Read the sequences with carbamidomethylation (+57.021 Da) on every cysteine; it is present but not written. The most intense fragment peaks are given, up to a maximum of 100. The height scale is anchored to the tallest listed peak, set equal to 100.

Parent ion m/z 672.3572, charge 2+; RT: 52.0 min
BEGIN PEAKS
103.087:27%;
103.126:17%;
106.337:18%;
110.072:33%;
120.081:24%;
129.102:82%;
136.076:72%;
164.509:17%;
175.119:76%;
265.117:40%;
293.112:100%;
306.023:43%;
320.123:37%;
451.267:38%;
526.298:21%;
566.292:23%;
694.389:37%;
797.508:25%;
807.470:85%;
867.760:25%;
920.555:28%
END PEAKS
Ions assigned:
imm(Y): 136.08
y1+: 175.12
a2+: 265.12
b2+: 293.11
y3+: 451.27
y8++: 526.30
y4+: 566.29
y5+: 694.39
y6+: 807.47
y7+: 920.56
Best match: YEMLLKDYLR 0.99
Chemical formula: C62H98N14O17S
Calculated monoisotopic mass: 1342.6955 Da
Precursor mass error: +3.2 ppm
Matched intensity: 60%
Backbone bonds with an ion: 7 of 9
Source protein: FYVE, RhoGEF and PH domain-containing protein 4 (FGD4, Q96M96)
Protein positions: 355-364
Organism: Homo sapiens
Observed mass: 1342.700 Da

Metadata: organism=Homo sapiens. The sample: run type: fraction series; material: kidney cortex biopsy, pooled; fraction: gel slice 07. Proteins were proteolysed with trypsin. Acquired on Q Exactive HF.